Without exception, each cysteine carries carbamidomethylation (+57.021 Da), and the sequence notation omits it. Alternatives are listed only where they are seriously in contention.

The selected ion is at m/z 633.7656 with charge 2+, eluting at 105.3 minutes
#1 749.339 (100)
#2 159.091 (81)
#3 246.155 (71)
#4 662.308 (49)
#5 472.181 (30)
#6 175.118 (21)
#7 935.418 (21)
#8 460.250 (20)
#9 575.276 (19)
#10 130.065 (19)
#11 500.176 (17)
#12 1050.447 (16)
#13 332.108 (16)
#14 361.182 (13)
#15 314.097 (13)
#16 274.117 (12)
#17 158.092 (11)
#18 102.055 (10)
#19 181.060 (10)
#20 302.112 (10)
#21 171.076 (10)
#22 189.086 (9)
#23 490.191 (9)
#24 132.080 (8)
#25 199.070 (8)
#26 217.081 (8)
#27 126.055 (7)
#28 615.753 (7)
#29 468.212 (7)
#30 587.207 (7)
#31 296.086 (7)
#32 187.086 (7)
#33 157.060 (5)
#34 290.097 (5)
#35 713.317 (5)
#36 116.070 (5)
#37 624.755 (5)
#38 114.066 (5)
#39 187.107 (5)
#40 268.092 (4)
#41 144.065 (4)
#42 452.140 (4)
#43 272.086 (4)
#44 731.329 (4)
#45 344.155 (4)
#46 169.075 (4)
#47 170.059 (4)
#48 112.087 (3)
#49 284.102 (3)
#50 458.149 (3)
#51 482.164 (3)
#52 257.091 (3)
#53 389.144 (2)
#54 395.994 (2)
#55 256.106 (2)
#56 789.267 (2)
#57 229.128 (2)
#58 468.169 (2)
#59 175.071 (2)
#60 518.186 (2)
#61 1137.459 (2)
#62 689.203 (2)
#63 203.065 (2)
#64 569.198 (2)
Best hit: ESDWSSDVDAR
Est. probability: 0.99
Mods: none | Theoretical neutral mass: 1265.5160 Da | Explained intensity: 78% | Backbone bonds with an ion: 9 of 10 | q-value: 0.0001 | Organism: Brugia malayi | Measured neutral mass: 1265.517 Da
Marked peaks:
175.118 y(1)
246.155 y(2)
361.182 y(3)
460.250 y(4)
575.276 y(5)
662.308 y(6)
749.339 y(7)
935.418 y(8)
468.212 y(8)^2+
1050.447 y(9)
217.081 b(2)
332.108 b(3)
518.186 b(4)
158.092 y(1)-NH3
229.128 y(2)-NH3
344.155 y(3)-NH3
731.329 y(7)-H2O
199.070 b(2)-H2O
314.097 b(3)-H2O
500.176 b(4)-H2O
587.207 b(5)-H2O
789.267 b(7)-H2O
102.055 a(1)
189.086 a(2)
490.191 a(4)
624.755 precursor-H2O^2+
157.060 int SS-H2O
175.071 int SS
203.065 int SD
256.106 int WS-H2O
272.086 int SSD-H2O
274.117 int WS
290.097 int SSD
302.112 int DW
389.144 int SDW
112.087 imm R-NH3
159.091 imm W

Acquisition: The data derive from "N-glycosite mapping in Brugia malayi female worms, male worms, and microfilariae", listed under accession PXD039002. Sample: Brugia malayi. Experimental condition: material: whole worms; time: adult male; treatment: PNGase F deglycosylation in 18O water; extract: total tryptic peptides (no enrichment). Digested with trypsin. The instrument in this experiment was Q Exactive.